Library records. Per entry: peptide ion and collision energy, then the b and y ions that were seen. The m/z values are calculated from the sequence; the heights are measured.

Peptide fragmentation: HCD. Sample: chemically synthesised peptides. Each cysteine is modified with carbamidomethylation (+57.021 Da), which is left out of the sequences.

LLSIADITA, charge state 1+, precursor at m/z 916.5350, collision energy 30
191.103 17 y2
227.175 67 b2
314.207 90 b3
427.292 17 b4
498.329 20 b5
613.356 100 b6
726.440 9 b7
827.487 4 b8

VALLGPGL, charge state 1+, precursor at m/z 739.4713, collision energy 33
171.113 15 b2
189.123 4 y2
284.197 53 b3
286.176 100 y3
343.198 79 y4
397.281 5 b4
454.302 6 b5
456.282 20 y5
551.355 2 b6
569.366 6 y6
608.377 2 b7

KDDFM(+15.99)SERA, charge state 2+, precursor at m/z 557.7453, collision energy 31
244.129 28 b2
246.156 16 y2
359.156 32 b3
375.199 6 y3
378.671 3 y6 2+
462.231 29 y4
506.225 6 b4
513.221 16 b8 2+
609.266 28 y5
653.260 3 b5
756.334 39 y6
869.335 4 b7
871.361 48 y7
986.388 100 y8

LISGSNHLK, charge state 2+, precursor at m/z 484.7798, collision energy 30
147.113 2 y1
227.175 15 b2
314.207 1 b3
371.696 6 y7 2+
397.256 3 y3
428.238 4 y8 2+
511.299 1 y4
598.331 2 y5
655.352 8 y6
709.363 1 b7
742.384 100 y7
855.468 7 y8

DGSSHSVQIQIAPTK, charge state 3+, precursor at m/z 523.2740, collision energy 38
147.113 55 y1
173.056 7 b2
248.160 16 y2
335.643 2 b7 2+
345.213 100 y3
399.672 4 b8 2+
416.250 41 y4
484.179 8 b5
529.334 23 y5
571.211 17 b6
657.393 13 y6
670.279 18 b7
770.477 10 y7
798.338 32 b8
911.422 5 b9